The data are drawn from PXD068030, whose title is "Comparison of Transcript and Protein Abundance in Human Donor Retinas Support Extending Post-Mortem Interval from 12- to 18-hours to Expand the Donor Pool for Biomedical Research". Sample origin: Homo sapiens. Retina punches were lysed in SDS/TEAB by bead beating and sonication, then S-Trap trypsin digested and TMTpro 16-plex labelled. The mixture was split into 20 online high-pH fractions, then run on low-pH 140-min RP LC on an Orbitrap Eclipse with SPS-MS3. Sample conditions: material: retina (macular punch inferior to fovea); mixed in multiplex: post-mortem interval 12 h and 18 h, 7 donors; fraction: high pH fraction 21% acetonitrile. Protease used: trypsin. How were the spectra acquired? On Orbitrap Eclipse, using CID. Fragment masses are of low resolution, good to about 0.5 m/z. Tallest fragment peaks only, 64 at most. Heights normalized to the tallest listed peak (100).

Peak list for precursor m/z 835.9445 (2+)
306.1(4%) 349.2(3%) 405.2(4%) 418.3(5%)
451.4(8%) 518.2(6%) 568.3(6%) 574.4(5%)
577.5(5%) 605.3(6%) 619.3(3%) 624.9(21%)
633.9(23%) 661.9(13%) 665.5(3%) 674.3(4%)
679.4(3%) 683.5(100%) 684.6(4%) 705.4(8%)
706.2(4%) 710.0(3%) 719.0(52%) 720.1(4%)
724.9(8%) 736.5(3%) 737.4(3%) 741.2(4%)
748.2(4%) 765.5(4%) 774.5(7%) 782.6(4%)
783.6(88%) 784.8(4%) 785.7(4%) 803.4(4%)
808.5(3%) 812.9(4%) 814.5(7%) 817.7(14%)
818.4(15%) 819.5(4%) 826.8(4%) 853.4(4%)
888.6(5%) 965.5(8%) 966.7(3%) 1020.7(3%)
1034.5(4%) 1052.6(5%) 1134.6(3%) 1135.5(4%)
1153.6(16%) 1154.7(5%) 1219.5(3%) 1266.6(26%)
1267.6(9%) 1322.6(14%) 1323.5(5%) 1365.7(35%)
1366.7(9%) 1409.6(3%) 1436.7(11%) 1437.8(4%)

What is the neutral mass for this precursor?
Neutral mass: 1669.874 Da; formula: (m/z − 1.00728) × 2.

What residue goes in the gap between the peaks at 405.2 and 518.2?
gap=113.0; residue=leucine or isoleucine (L/I); residue mass=113.1

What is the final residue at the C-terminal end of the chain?
S, that is, serine.

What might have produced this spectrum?
[TMTpro]-IGVDEFSTLVAES [confident, 99%]

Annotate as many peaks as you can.
306.1 (y3) | 405.2 (y4) | 418.3 (b1) | 518.2 (y5) | 574.4 (b3) | 619.3 (y6) | 818.4 (b5) | 819.5 (b5 isotope) | 853.4 (y8) | 965.5 (b6) | 966.7 (b6 isotope) | 1034.5 (b7-H2O) | 1052.6 (b7) | 1135.5 (b8-H2O) | 1153.6 (b8) | 1154.7 (b8 isotope) | 1266.6 (b9) | 1267.6 (b9 isotope) | 1365.7 (b10) | 1366.7 (b10 isotope) | 1436.7 (b11) | 1437.8 (b11 isotope)

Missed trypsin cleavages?
Zero.

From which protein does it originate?
Parvalbumin alpha (PVALB, P20472), residues 98 to 110.

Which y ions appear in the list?
y3, y4, y5, y6 and y8.

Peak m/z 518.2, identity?
The peak at m/z 518.2 is assigned to y5, which represents the last 5 residues (LVAES), charge 1+.